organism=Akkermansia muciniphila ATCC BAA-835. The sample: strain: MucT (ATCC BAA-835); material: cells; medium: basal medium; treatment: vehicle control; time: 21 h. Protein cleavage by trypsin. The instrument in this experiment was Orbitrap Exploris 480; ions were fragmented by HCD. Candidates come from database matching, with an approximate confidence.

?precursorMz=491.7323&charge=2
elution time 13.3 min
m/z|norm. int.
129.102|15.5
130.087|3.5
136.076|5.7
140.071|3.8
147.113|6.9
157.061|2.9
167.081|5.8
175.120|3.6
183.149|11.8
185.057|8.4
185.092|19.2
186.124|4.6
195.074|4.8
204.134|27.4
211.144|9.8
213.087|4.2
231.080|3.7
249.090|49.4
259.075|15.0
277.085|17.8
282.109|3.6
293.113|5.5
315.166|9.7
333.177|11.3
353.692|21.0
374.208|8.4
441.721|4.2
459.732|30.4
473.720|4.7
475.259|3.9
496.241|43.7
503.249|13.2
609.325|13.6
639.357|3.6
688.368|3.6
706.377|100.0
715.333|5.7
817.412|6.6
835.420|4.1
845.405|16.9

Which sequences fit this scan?
1. M(+15.99)EPIYEGK, probability 0.99

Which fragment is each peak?
ion	m/z
y1	147.11
y2	204.13
y3	333.18
y4	496.24
y5	609.33
y6	706.38
y6 2+	353.69
y7	835.42
b2	277.09
y1-H2O	129.10
y1-NH3	130.09
y2-H2O	186.12
y3-H2O	315.17
y6-H2O	688.37
y7-H2O	817.41
b2-CH4SO	213.09
b2-H2O	259.08
b6-CH4SO	715.33
a2	249.09
p-CH4SO 2+	459.73
internal PI-CO	183.15
internal PI	211.14
internal YE	293.11
internal PIY	374.21
internal EPIY	503.25
Imm-Y	136.08

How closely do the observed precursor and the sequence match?
With a calculated m/z of 491.7311, the error comes to +2.4 ppm.

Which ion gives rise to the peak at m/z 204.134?
m/z 204.134 = y2; the last 2 residues (GK), charge 1+.